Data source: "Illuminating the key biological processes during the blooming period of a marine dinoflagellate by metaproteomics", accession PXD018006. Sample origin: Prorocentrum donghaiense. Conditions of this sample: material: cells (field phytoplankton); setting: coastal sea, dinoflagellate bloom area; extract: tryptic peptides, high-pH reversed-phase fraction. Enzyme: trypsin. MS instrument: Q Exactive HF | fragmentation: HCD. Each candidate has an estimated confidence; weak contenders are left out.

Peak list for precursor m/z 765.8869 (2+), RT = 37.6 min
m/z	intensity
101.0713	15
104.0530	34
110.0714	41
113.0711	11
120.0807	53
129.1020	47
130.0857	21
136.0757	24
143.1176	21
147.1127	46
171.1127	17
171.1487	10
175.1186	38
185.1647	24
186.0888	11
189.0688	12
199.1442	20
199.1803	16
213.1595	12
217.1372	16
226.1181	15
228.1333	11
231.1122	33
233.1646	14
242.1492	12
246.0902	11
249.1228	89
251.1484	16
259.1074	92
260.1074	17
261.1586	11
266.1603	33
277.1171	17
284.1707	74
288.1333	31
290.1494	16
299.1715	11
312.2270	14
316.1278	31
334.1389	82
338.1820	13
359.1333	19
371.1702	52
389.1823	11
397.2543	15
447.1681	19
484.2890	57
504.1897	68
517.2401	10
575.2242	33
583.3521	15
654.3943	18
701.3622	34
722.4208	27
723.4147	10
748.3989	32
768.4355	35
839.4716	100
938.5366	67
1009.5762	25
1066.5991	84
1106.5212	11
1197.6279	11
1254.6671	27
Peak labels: 839.4716 [y8], 259.1074 [b2-H2O], 249.1228 [a2], 1066.5991 [y11], 334.1389 [b3], 284.1707 [y2], 504.1897 [b5-H2O], 938.5366 [y9], 484.2890 [y4], 120.0807 [imm(F)], 129.1020 [y1-H2O], 147.1127 [y1], 110.0714 [imm(H)], 768.4355 [y7], 104.0530 [imm(M)], 701.3622 [y14 2+], 266.1603 [y2-H2O], 575.2242 [b6-H2O], 316.1278 [b3-H2O], 1254.6671 [y13], 1009.5762 [y10], 143.1176 [int(AV-CO)], 130.0857 [y1-NH3], 447.1681 [b4-H2O], 654.3943 [y6], 171.1127 [int(AV)], 260.1074 [int(MGA)], 277.1171 [b2], 251.1484 [int(LH)], 397.2543 [y3], 583.3521 [y5], 338.1820 [int(SLH)], 242.1492 [int(AVA)], 189.0688 [int(GM)], 1197.6279 [y12], 299.1715 [int(GAVA)], 228.1333 [int(GAV)], 246.0902 [int(GMG)], 186.0888 [int(AN)]
ID: EFGMGAVANAVSLHK (confidence 0.99)
Monoisotopic mass: 1529.7660 Da | Mass error: -4.4 ppm | Share of listed intensity explained: 74% | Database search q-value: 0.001 | Order not fixed by the main ion series: none